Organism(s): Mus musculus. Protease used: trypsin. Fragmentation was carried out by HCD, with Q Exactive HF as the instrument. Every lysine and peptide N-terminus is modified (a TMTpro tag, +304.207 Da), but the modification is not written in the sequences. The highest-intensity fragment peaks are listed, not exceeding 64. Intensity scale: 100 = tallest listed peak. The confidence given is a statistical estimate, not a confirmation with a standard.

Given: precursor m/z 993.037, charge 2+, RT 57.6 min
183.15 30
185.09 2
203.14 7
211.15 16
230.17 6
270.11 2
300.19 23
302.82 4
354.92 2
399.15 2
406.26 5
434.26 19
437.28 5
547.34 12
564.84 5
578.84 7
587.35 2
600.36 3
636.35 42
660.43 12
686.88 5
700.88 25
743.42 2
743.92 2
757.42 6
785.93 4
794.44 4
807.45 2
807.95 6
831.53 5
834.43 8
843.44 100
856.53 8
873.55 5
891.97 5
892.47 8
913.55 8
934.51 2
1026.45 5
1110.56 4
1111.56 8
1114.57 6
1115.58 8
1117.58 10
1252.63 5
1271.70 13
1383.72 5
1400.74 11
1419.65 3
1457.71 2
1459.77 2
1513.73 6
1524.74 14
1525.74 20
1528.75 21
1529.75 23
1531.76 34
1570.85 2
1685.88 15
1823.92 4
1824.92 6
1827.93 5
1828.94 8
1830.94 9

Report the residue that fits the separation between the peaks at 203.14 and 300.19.
That is a gap of 97.05, so it matches proline (P) (residue mass 97.05).

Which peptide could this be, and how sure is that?
ELLGRGPEDEIGDPLA
Posterior probability: 99%

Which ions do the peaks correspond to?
{"PL-CO internal": 183.15, "y2": 203.14, "PL internal": 211.15, "GDP internal": 270.11, "y3": 300.19, "GPED internal": 399.15, "a1": 406.26, "b1": 434.26, "b2": 547.34, "b8^2+": 578.84, "b9^2+": 636.35, "b3": 660.43, "b10^2+": 700.88, "b11^2+": 757.42, "b12^2+": 785.93, "b13-H2O^2+": 834.43, "b13^2+": 843.44, "b5-NH3": 856.53, "b5": 873.55, "b14^2+": 891.97, "b14^2+ isotope": 892.47, "b6-NH3": 913.55, "b9": 1271.70, "b10-NH3": 1383.72, "b10": 1400.74, "b12": 1570.85, "b13": 1685.88}